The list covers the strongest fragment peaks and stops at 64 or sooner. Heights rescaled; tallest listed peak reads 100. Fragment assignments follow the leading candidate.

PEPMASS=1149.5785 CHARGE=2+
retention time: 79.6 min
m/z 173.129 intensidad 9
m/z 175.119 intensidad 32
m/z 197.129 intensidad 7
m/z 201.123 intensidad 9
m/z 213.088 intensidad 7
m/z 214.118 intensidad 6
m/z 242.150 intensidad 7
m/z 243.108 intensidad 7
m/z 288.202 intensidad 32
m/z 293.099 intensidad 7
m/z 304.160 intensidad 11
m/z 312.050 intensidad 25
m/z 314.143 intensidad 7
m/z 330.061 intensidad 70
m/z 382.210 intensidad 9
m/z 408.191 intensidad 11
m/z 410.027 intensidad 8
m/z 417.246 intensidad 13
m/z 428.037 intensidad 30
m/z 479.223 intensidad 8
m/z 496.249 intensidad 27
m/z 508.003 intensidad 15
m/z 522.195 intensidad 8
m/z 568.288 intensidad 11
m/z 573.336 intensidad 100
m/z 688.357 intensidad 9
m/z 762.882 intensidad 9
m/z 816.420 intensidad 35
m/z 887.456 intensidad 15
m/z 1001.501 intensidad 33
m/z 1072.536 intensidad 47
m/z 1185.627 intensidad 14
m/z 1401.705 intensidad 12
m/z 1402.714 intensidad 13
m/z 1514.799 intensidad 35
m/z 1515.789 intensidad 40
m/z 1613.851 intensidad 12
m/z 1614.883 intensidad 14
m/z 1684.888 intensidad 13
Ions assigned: y1 +R (175.119), y2 +I (288.202), y3 +E (417.246), y5 +GV (573.336), y6 +D (688.357), y8 +GA (816.420), y9 +A (887.456), y10 +N (1001.501), y11 +A (1072.536), y12 +I (1185.627), b2 +SL (201.123), y14-H3PO4 (1401.705), y15-H3PO4 (1514.799), y16-H3PO4 (1613.851), y17-H3PO4 (1684.888), b6-H2O (496.249), a2 (173.129), internal-AAV (242.150), internal-GGQ (243.108), internal-GGQA (314.143), y14-H3PO4 13C (1402.714), y15-H3PO4 13C (1515.789)
First choice: SLGGQAAVLS[Phospho]FIANAGADGVEIR with an M+2 precursor - 99%
Modifications: phosphorylation on S10

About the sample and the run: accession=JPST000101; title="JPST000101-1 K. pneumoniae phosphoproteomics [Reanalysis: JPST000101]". Derived from Klebsiella pneumoniae. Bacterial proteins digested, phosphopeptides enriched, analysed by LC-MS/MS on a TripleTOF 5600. Sample details: extract: phosphopeptide enrichment. Proteolytic enzyme: trypsin. Source instrument: TripleTOF 5600.